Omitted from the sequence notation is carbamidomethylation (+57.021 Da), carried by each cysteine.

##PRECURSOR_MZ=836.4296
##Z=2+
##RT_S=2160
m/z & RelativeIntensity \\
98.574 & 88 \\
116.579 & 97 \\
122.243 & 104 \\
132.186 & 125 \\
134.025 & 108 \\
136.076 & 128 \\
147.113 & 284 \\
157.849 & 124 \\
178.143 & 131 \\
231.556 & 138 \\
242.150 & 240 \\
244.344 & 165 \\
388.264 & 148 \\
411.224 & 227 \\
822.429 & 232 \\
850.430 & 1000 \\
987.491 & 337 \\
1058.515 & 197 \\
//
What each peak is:
ion	m/z
y1	147.113
y3	411.224
y7	850.430
y8	987.491
b3	242.150
b9	822.429
Imm-Y	136.076
Possible peptides: {"AGIAGMIAHPQVDYTK": "90%"}
Elemental formula: C74H118N20O22S
Mass error: -0.2 ppm
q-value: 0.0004
Measured neutral mass: 1670.845 Da
Order not fixed by the main ion series: A1-I3, A4-A8, P10-D13, Y14-T15

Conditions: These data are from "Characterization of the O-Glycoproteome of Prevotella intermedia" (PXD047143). The sample analysed here came from Prevotella intermedia ATCC 25611 = DSM 20706. Sample conditions: strain: ATCC 25611. Protease: trypsin. The mass spectrometer was Orbitrap Fusion Lumos.